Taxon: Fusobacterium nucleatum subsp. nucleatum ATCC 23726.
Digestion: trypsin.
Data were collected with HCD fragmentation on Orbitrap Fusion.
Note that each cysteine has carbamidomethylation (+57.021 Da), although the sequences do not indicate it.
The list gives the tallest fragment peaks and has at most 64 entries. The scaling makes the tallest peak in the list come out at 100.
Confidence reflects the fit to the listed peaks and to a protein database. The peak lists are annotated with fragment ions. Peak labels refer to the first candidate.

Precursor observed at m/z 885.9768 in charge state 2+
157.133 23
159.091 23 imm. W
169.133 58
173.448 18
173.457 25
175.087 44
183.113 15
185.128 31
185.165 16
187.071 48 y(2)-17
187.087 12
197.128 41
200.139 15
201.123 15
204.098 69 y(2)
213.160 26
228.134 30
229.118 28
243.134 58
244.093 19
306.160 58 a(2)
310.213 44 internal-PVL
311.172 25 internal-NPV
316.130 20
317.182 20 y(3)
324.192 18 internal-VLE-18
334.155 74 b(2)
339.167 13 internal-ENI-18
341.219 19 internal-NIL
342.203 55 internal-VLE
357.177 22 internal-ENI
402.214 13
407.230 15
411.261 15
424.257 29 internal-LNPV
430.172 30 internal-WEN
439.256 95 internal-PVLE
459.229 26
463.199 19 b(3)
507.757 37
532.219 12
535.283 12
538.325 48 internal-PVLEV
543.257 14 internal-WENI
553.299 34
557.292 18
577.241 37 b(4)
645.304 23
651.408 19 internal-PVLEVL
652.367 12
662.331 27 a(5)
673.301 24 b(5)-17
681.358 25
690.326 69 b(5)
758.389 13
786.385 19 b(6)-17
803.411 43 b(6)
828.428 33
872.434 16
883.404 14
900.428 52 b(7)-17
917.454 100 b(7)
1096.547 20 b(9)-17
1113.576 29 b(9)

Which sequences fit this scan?
FWENILNPVLEVLAN
Match probability: 98%

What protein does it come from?
MORN repeat protein (HMPREF0397_1313, D5RDM8), residues 303 to 317.